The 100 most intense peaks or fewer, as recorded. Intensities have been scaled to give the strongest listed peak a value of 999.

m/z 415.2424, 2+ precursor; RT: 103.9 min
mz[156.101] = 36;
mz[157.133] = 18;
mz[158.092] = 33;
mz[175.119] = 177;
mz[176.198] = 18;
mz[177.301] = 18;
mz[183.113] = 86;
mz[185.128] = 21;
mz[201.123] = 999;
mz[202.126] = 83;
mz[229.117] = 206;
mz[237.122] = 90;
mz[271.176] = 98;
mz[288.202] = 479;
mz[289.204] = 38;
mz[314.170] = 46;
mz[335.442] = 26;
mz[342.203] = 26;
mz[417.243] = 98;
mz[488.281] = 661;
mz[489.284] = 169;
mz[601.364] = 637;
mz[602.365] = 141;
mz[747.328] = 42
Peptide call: DLIAEIR
ID confidence: 0.99
Modifications: none
Formula: C36H64N10O12
Matched intensity: 93%
Cleavages seen: 5 of 6
Neutral mass: 828.470 Da
Residues whose order the peaks leave open: D1-L2
Fragment matches:
internal-IA-CO	157.133
y1-NH3	158.092
y1	175.119
internal-IA	185.128
a2	201.123
a2 M+1	202.126
b2	229.117
y2-NH3	271.176
y2	288.202
y2 M+1	289.204
internal-IAE	314.170
b3	342.203
y3	417.243
y4	488.281
y4 M+1	489.284
y5	601.364
y5 M+1	602.365

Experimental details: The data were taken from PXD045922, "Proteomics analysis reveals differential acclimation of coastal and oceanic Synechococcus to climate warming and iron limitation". Conditions of this sample: organism: Synechococcus sp; material: cells; medium: Aquil synthetic seawater. Cleavage enzyme: trypsin. Analysis was carried out on Q Exactive.